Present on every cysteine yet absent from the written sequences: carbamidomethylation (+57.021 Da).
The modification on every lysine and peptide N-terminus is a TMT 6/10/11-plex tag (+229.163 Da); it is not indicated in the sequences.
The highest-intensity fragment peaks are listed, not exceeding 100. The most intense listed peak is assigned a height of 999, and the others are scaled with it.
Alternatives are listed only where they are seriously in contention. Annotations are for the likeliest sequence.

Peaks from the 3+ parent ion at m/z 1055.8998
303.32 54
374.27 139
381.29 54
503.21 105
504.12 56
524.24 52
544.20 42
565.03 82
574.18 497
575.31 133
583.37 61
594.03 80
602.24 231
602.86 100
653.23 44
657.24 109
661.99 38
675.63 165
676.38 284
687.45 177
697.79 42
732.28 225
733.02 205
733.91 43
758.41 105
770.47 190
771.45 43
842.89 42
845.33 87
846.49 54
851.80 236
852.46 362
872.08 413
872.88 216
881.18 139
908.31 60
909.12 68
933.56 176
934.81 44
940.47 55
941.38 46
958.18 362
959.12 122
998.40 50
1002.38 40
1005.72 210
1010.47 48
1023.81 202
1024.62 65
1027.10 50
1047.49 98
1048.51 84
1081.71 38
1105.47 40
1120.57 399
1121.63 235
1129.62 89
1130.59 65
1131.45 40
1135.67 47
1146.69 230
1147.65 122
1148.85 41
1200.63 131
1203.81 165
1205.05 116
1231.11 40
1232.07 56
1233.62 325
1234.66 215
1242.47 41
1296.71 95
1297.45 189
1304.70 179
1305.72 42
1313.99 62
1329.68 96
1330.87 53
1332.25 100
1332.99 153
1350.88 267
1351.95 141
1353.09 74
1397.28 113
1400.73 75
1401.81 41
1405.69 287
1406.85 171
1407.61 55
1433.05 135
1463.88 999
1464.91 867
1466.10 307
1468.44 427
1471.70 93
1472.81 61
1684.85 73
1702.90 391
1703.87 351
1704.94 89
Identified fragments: 303.32 [y3] | 374.27 [y4] | 503.21 [y5] | 687.45 [y7] | 758.41 [y8] | 1120.57 [y11] | 1233.62 [y12] | 1304.70 [y13] | 1405.69 [y14] | 1702.90 [y17] | 851.80 [y17²⁺] | 1010.47 [y20²⁺] | 770.47 [b6] | 933.56 [b7] | 1047.49 [b8] | 1146.69 [b9] | 1203.81 [b10] | 1350.88 [b11] | 1463.88 [b12] | 881.18 [b15²⁺] | 1023.81 [b18²⁺] | 1296.71 [b23²⁺] | 1332.25 [b24²⁺] | 1684.85 [y17-H2O] | 1129.62 [b9-NH3] | 872.08 [b15-H2O²⁺] | 958.18 [b17-H2O²⁺] | 574.18 [y6 or b9²⁺] | 771.45 [b6 13C] | 1121.63 [y11 13C] | 1130.59 [b9-NH3 13C] | 1147.65 [b9 13C] | 1234.66 [y12 13C] | 1305.72 [y13 13C] | 1351.95 [b11 13C] | 1406.85 [y14 13C] | 1464.91 [b12 13C] | 1703.87 [y17 13C]
Proposed peptide: GLGSLLYNVGFIPTVTAIDCSAIAEAAGR
Certainty: 0.99
Modified residues: only the fixed ones; Formula: C138[13C]4H230N35[15N]O43S; Theoretical neutral mass: 3164.6743 Da; Mass error: +1.0 ppm; Intensity explained: 58%; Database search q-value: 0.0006; Cleavage: one end was not made by the enzyme

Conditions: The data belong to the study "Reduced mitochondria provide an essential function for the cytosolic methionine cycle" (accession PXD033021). Origin (species): Paratrimastix pyriformis. Recorded for this sample: material: cells; tmt channels: differential centrifugation subcellular fractions (LOPIT). Protease used: trypsin. Measured on Orbitrap Fusion (CID). The fragment scans are low resolution (about ±0.5 m/z).